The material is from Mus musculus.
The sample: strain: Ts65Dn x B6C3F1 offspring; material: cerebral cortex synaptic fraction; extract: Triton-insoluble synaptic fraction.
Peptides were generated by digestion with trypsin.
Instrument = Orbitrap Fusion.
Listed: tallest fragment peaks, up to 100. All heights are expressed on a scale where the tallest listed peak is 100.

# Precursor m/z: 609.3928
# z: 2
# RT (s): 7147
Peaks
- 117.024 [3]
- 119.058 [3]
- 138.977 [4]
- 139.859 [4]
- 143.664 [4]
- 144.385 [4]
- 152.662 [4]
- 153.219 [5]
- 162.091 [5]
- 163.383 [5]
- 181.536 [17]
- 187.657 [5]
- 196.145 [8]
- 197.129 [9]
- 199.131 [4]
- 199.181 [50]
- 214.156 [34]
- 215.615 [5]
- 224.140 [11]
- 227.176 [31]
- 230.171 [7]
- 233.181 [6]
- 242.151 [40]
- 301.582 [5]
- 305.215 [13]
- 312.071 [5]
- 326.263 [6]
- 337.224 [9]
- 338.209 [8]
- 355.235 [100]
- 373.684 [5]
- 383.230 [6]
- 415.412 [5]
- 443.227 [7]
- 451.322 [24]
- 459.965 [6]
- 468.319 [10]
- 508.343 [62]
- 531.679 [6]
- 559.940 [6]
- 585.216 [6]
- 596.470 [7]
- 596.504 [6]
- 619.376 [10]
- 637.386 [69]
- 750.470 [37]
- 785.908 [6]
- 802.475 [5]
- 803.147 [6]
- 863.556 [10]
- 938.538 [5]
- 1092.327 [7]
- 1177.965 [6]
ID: IIQLIEGK(tmtpro)
Probability: 0.99
Mods: a TMTpro tag on K8; Monoisotopic mass: 1216.7716 Da; Precursor mass error: -0.4 ppm; Explained intensity: 69%; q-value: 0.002; Protein's organism: Mus musculus; Residues whose order the peaks leave open: none
Interpreted peaks: a2 (199.181), IQ-CO internal (214.156), b2 (227.176), IQ internal (242.151), whole tag (305.215), b3-H2O (337.224), b3-NH3 (338.209), b3 (355.235), y1 (451.322), b4 (468.319), y2 (508.343), y3-H2O (619.376), y3 (637.386), y4 (750.470), y5 (863.556)